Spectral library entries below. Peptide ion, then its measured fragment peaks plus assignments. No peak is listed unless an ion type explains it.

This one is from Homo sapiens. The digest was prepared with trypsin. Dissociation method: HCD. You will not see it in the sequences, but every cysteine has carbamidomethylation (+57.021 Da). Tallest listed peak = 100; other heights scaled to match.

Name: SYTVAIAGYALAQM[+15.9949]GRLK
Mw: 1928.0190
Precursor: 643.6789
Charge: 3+
peakList:
  - [101.070, 9.2, "imm(Q)"]
  - [129.101, 10.1, "y(1)-H2O"]
  - [136.076, 29.4, "imm(Y)"]
  - [147.113, 22.9, "y(1)"]
  - [157.133, 5.8, "int(AI-CO)"]
  - [171.113, 5.0, "int(VA)"]
  - [173.128, 17.7, "int(TV-CO)"]
  - [185.128, 13.2, "int(AI)"]
  - [201.123, 17.9, "int(TV)"]
  - [223.108, 100.0, "a(2)"]
  - [251.102, 24.4, "b(2)"]
  - [272.160, 19.1, "int(TVA)"]
  - [292.130, 5.1, "int(AGY)"]
  - [334.139, 17.4, "b(3)-H2O"]
  - [352.150, 23.9, "b(3)"]
  - [363.165, 8.6, "int(AGYA)"]
  - [502.288, 11.4, "y(9)^2"]
  - [504.236, 4.8, "b(5)-H2O"]
  - [612.327, 16.0, "y(11)^2"]
  - [647.854, 27.0, "y(12)^2"]
  - [704.394, 17.8, "y(13)^2"]
  - [739.912, 34.4, "y(14)^2"]
  - [748.411, 13.3, "y(6)"]
  - [789.449, 11.9, "y(15)^2"]
  - [789.951, 13.3, "y(15)^2 M+1"]
  - [819.450, 20.8, "y(7)"]
  - [839.972, 32.0, "y(16)^2"]
  - [932.535, 13.0, "y(8)"]
  - [979.492, 10.6, "b(10)-H2O"]
  - [1003.569, 12.4, "y(9)"]
  - [1223.664, 13.4, "y(11)"]
  - [1294.696, 18.0, "y(12)"]
Conf.: high

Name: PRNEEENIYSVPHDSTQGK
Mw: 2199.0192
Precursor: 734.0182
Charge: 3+
peakList:
  - [110.072, 4.1, "imm(H)"]
  - [129.103, 8.0, "y(1)-H2O"]
  - [130.087, 5.0, "y(1)-NH3"]
  - [136.076, 38.5, "imm(Y)"]
  - [147.113, 5.2, "y(1)"]
  - [204.135, 9.8, "y(2)"]
  - [207.126, 2.0, "int(PH-CO)"]
  - [233.093, 3.4, "int(YS-H2O)"]
  - [235.119, 12.0, "int(PH)"]
  - [244.094, 1.9, "int(NE)"]
  - [251.103, 1.7, "int(YS)"]
  - [350.146, 4.5, "int(PHD)"]
  - [378.172, 3.6, "b(6)^2"]
  - [386.684, 20.7, "y(7)^2"]
  - [426.202, 5.5, "y(8)-H2O^2"]
  - [433.241, 3.2, "y(4)"]
  - [435.208, 64.5, "y(8)^2"]
  - [483.225, 3.3, "b(8)-NH3^2"]
  - [483.727, 3.3, "b(8)-NH3^2 M+1"]
  - [484.744, 3.2, "y(9)^2"]
  - [491.734, 13.8, "b(8)^2"]
  - [497.249, 3.6, "b(4)"]
  - [520.280, 8.4, "y(5)"]
  - [607.779, 9.4, "b(10)-H2O^2"]
  - [608.276, 12.2, "b(5)-H2O"]
  - [609.792, 3.1, "y(11)^2"]
  - [616.783, 6.0, "b(10)^2"]
  - [626.287, 2.0, "b(5)"]
  - [635.300, 12.7, "y(6)"]
  - [666.287, 6.2, "int(PHDSTQ)"]
  - [728.346, 7.6, "parent-NH3^3"]
  - [755.337, 8.8, "b(6)"]
  - [772.362, 10.4, "y(7)"]
  - [851.397, 6.7, "y(8)-H2O"]
  - [852.389, 7.3, "y(15)^2"]
  - [869.405, 100.0, "y(8)"]
  - [954.465, 5.6, "a(8)"]
  - [968.475, 4.7, "y(9)"]
  - [982.462, 24.4, "b(8)"]
  - [1055.522, 11.2, "y(10)"]
  - [1145.510, 1.7, "b(9)"]
  - [1214.553, 9.9, "b(10)-H2O"]
  - [1215.540, 9.6, "b(10)-NH3"]
  - [1218.577, 6.1, "y(11)"]
  - [1232.552, 5.0, "b(10)"]
  - [1303.622, 7.0, "a(11)"]
  - [1331.629, 14.5, "b(11)"]
Conf.: high